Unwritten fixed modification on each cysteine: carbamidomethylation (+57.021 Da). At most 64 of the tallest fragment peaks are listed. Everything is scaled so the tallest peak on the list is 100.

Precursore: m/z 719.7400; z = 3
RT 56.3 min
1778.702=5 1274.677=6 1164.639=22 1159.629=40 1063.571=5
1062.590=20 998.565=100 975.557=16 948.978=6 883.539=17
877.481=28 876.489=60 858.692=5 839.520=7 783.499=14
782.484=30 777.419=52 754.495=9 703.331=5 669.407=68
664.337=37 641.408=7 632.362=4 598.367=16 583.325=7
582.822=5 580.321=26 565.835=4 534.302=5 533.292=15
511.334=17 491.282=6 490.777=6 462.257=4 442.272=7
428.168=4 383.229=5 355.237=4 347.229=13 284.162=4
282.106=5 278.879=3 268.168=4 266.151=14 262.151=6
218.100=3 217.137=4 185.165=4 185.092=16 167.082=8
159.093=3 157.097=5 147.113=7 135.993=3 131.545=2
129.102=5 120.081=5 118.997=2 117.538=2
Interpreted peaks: 998.565 (b9) | 669.407 (b6) | 876.489 (y8) | 777.419 (y7) | 1159.629 (y11) | 664.337 (y6) | 782.484 (b7) | 580.321 (y11^2+) | 1164.639 (b11-H2O) | 1062.590 (y10) | 511.334 (b4) | 883.539 (b8) | 185.092 (internal-PS) | 975.557 (y9) | 598.367 (b5) | 533.292 (y5) | 266.151 (internal-PSV-H2O) | 347.229 (y3) | 754.495 (a7) | 167.082 (internal-PS-H2O) | 442.272 (b8^2+) | 641.408 (a6) | 147.113 (y1) | 1274.677 (y12) | 491.282 (b9-H2O^2+ 13C) | 490.777 (b9-H2O^2+) | 383.229 (internal-PSVV) | 157.097 (internal-PS-CO) | 129.102 (y1-H2O) | 582.822 (b11-H2O^2+) | 632.362 (b12-H2O^2+) | 355.237 (internal-QLL) | 462.257 (y4) | 284.162 (internal-PSV)
Putative peptide: RQLLSALTDPSVVIMADSLK
Assignment confidence: 99%
Competing matches: none found
Formula: C94H165N25O30S
Calculated mass: 2156.1875 Da
Error: +4.9 ppm

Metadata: This one is from Homo sapiens. The fragmentation method was HCD.